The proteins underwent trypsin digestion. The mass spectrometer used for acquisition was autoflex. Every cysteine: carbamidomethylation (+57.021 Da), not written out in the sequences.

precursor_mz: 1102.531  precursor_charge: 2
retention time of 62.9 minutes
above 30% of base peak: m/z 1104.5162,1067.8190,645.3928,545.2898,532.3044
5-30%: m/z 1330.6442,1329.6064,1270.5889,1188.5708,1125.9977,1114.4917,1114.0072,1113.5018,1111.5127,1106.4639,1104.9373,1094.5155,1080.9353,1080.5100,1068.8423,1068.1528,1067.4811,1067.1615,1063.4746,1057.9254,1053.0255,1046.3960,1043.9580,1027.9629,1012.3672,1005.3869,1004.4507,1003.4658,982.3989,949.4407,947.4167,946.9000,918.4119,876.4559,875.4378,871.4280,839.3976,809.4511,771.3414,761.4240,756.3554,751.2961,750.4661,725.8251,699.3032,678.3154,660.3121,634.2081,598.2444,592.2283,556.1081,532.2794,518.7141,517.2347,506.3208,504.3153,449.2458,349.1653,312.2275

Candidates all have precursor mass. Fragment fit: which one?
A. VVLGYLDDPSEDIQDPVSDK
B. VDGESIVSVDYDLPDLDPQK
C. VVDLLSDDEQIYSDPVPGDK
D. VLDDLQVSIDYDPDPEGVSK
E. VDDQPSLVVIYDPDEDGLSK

VVLGYLDDPSEDIQDPVSDK, candidate A.

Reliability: 99%
Assigned peaks: b3 at 312.2275 | y3 at 349.1653 | a5 at 504.3153 | b5 at 532.3044 | y5 at 545.2898 | b6 at 645.3928 | y6 at 660.3121 | y7-NH3 at 771.3414 | b8 at 875.4378 | y16^2 at 918.4119 | y17^2 at 946.9000 | y18^2 at 1003.4658 | b11 at 1188.5708 | y12 at 1329.6064